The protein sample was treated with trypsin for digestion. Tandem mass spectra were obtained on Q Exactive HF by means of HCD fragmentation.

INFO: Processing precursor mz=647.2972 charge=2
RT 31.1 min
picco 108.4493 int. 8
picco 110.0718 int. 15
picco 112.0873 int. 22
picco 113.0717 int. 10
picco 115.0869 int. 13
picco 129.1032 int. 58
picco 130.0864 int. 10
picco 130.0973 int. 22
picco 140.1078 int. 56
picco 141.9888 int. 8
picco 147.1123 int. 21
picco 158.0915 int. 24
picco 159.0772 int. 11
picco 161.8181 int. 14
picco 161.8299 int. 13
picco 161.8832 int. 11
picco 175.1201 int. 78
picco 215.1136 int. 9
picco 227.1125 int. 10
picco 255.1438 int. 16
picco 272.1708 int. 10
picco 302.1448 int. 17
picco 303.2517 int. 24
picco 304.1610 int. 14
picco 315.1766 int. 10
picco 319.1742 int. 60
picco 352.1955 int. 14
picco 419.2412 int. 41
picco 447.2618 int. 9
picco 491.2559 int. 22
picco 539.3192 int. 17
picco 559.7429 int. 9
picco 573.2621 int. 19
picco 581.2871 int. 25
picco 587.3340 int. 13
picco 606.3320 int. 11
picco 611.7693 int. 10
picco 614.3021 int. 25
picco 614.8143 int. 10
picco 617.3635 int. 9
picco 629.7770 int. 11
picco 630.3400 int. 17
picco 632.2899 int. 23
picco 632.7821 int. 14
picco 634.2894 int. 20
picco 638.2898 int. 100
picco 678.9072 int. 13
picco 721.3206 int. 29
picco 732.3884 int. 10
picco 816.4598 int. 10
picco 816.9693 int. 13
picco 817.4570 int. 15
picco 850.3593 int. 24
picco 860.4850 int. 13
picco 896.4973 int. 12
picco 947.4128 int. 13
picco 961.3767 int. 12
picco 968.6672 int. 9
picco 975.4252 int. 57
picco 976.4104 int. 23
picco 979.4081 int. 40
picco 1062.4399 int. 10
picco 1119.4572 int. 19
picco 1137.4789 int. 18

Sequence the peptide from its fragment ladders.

Taking the precursor at m/z 647.2972 with its charge of 2+, we get a neutral mass of 1292.580 Da.

Start at 19.018 (water plus a proton) and follow the y series from the C-terminus:
y1 175.1201: +156.1023 = R
y3 319.1742: +144.0541 = perhaps G + S (order unknown)
y5 634.2894: +315.1152 = perhaps E + W (order unknown)
y6 721.3206: +87.0312 = S
y7 850.3593: +129.0387 = E
y8 979.4081: +129.0488 = E
Step from the last y ion to MH+: 314.18 = perhaps K + W (order unknown)

For the b series, read from the N-terminus and start from a proton (1.007):
b2 159.0772: +158.0699 = perhaps A + S, or G + T (order unknown)
b3 315.1766: +156.0994 = R
b5 573.2621: +258.0855 = perhaps E + E
b 975.4252: +402.1631 = residues left unassigned
b 1062.4399: +87.0147 = S
b 1119.4572: +57.0173 = G
Delta mass, final b ion to full peptide (MH+ minus water): 156.12 = R

That gives [158.0699]REES[315.1152]SGR; these steps do not settle the rest.

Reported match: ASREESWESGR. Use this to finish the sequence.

Gap 158.0699 -> AS (158.069)
Gap 315.1152 -> WE (315.122)
Its calculated mass is 1292.575 Da, and the precursor gives 1292.580.

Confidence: near certain, 99%
Interpreted peaks:
638.29 → precursor-H2O²⁺
175.12 → y1
319.17 → y3
975.43 → b8
979.41 → y8
721.32 → y6
158.09 → y1-NH3
850.36 → y7
112.09 → imm(R-NH3)
634.29 → y5
573.26 → b5
1119.46 → b10
302.14 → y3-NH3
947.41 → a8
159.08 → b2
1062.44 → b9
611.77 → y10²⁺
315.18 → b3
559.74 → y9-NH3²⁺
215.11 → y2-NH3